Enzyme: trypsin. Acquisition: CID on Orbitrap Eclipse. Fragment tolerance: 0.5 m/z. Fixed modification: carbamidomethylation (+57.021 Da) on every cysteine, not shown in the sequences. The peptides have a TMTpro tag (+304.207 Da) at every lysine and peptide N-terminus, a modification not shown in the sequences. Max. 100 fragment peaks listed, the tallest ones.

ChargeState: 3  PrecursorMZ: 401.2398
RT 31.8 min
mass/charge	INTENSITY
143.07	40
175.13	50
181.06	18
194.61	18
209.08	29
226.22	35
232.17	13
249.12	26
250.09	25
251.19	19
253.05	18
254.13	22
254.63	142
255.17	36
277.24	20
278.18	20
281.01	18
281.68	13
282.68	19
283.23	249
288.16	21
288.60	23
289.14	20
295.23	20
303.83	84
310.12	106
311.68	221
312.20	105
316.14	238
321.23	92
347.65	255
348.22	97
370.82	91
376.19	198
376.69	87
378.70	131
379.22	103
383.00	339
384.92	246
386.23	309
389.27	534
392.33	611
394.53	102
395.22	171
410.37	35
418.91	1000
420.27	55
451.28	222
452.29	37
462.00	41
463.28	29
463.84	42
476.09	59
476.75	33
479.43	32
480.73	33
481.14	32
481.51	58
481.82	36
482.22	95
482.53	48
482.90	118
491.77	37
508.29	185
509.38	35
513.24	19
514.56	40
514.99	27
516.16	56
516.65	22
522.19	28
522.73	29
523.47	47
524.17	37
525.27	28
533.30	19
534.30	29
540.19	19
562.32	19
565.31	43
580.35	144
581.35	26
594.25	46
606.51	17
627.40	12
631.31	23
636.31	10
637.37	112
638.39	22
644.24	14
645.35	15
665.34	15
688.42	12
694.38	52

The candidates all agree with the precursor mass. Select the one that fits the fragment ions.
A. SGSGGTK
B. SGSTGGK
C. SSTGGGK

Option C, SSTGGGK. Matched b and y ion counts: 3 for A, 9 for B and 12 for C.

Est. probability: 99%
Assigned peaks:
- y3++, 283.23
- y4++, 311.68
- b5++, 347.65
- b6++, 376.19
- b1+, 392.33
- y1+ or a2+, 451.28
- b2+, 479.43
- y2+, 508.29
- y2+ iso1, 509.38
- y3+, 565.31
- b3+, 580.35
- b3+ iso1, 581.35
- b4+, 637.37
- b4+ iso1, 638.39
- b5+, 694.38